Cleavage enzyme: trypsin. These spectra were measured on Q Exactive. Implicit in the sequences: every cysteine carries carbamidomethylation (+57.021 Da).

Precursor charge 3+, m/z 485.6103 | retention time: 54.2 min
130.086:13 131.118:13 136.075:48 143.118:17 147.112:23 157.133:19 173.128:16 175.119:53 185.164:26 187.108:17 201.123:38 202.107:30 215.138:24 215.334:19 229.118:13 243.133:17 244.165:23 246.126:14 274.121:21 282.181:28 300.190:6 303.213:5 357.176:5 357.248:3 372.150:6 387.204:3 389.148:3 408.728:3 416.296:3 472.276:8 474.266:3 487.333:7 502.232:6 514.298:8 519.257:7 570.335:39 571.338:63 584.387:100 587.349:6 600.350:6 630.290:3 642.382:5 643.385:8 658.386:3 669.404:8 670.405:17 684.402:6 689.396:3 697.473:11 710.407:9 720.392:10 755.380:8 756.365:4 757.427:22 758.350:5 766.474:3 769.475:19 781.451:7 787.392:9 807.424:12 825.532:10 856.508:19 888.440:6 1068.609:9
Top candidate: LCLDQQLPAIKR
Probability: 0.99
Modified residues: only the fixed ones
Chemical formula: C63H111N19O18S
Calculated mass: 1453.8075 Da
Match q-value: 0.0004
Neutral mass: 1453.809 Da
Order taken from the database: L1-C2
Fragment matches: y1 (175.119); a2 (246.126); b2 (274.121); internal LPA (282.181); y2 (303.213); internal LDQ (357.176); internal DQQ (372.150); b3 (387.204); internal CLD (389.148); y3 (416.296); y4 (487.333); b4 (502.232); y5 (584.387); b5 (630.290); y6 (697.473); b6 (758.350); y7 (825.532); y9 (1068.609)